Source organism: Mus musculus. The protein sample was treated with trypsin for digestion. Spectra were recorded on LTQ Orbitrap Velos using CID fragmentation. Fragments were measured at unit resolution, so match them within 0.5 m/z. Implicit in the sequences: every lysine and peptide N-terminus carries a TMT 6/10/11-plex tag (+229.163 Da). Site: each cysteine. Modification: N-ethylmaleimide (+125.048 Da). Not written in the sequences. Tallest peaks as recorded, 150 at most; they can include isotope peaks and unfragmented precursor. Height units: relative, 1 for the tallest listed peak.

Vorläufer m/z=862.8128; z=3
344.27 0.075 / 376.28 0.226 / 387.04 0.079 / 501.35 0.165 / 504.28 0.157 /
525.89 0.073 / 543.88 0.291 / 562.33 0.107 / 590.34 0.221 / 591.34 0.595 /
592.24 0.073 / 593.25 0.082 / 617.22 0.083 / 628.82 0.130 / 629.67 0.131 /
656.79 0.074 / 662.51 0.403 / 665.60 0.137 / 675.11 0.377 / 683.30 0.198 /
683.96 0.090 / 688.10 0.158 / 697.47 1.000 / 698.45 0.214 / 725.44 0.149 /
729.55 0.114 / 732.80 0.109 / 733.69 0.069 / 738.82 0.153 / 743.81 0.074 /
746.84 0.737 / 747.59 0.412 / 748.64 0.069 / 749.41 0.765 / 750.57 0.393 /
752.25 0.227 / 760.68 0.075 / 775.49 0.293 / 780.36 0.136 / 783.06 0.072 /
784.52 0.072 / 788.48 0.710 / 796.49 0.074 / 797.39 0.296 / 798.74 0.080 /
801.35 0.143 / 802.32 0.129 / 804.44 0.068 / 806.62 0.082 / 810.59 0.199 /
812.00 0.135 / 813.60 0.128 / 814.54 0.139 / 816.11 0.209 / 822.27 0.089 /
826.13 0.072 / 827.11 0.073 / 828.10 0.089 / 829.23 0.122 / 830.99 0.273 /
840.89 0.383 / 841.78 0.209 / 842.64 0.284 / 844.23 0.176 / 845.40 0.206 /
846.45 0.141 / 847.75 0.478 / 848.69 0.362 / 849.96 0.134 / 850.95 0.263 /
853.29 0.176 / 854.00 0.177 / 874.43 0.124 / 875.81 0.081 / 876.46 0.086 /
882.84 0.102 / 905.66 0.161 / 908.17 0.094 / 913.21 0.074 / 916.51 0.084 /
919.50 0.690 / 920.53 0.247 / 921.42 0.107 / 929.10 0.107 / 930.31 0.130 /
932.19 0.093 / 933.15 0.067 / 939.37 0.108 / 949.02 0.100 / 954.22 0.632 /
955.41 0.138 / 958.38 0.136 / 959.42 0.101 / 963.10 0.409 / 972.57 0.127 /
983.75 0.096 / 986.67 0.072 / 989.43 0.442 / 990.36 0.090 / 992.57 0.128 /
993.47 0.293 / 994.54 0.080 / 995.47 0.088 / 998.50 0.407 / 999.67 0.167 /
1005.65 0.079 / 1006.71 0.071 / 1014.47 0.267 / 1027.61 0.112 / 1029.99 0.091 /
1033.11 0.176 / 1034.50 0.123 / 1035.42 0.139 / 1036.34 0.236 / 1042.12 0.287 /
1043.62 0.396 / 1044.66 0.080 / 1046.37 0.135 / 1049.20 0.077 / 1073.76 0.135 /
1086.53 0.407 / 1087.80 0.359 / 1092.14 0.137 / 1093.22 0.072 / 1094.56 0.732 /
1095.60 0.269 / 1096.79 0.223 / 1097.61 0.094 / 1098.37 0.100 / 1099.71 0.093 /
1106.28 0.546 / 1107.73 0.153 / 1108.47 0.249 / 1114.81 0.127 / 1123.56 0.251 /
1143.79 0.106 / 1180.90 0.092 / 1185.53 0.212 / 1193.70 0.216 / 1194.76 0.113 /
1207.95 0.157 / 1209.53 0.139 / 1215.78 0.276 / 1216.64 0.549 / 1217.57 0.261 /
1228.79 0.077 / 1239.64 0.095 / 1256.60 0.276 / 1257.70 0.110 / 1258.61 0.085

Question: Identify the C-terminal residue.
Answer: K = lysine.

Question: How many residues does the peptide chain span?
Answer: Residues: 19.

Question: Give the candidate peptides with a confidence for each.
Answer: RDYPLPDVAHVTMLSASQK (firm, 99%)

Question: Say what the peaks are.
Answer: y1 = 376.28, y2 = 504.28, y3 = 591.34, y4 = 662.51, y5 = 749.41, y7 = 993.47, y8 = 1094.56, y9 = 1193.70, y17++ = 1043.62, b2 = 501.35, b5 = 874.43, b7 = 1086.53, b7++ = 543.88, b8 = 1185.53, b9 = 1256.60, b9++ = 628.82, b10++ = 697.47, b11++ = 746.84, b12++ = 797.39, b14++ = 919.50, b15++ = 963.10, b16++ = 998.50, b17++ = 1042.12, b18++ = 1106.28, y10-H2O++ = 656.79, y3 isotope = 592.24, y5 isotope = 750.57, y7 isotope = 994.54, y8 isotope = 1095.60, y9 isotope = 1194.76, b9 isotope = 1257.70